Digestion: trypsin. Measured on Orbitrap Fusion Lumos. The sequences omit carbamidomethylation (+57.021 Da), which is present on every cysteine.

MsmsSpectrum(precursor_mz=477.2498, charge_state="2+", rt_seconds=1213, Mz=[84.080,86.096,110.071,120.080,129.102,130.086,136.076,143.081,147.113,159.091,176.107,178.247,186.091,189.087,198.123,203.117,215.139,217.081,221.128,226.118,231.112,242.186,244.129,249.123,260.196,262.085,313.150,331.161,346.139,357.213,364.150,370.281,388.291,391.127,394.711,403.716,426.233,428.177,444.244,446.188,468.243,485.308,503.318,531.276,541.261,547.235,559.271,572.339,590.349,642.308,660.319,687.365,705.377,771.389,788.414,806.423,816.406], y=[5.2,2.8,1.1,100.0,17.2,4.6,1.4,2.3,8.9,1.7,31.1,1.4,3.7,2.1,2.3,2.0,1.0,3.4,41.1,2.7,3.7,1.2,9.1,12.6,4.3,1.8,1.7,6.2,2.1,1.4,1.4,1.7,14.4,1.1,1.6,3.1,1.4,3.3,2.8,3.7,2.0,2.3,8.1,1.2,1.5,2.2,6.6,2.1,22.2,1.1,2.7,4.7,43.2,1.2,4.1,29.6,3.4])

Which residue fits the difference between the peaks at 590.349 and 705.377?
Difference 115.028, in line with aspartate (D) (residue mass 115.027).

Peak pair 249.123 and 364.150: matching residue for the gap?
The gap is 115.027, which matches aspartate (D), residue mass 115.027.

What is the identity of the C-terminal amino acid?
K, lysine.

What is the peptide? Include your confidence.
FTDSN[Deamidated]KIK - confident, 99%

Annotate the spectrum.
imm(K-NH3) 84.08
imm(L/I) 86.10
imm(F) 120.08
y1-H2O 129.10
y1-NH3 130.09
y1 147.11
internal TD-CO 189.09
internal TD 217.08
a2 221.13
b2-H2O 231.11
y2-H2O 242.19
internal N[Deamidated]K 244.13
b2 249.12
y2 260.20
internal SN[Deamidated]K-H2O 313.15
internal SN[Deamidated]K 331.16
b3-H2O 346.14
internal N[Deamidated]KI 357.21
b3 364.15
y3-H2O 370.28
y3 388.29
y7-H2O 2+ 394.71
y7 2+ 403.72
internal SN[Deamidated]KI 444.24
internal DSN[Deamidated]K 446.19
parent-H2O 2+ 468.24
y4-H2O 485.31
y4 503.32
y5-H2O 572.34
y5 590.35
y6-H2O 687.37
y6 705.38
y7-H2O 788.41
y7 806.42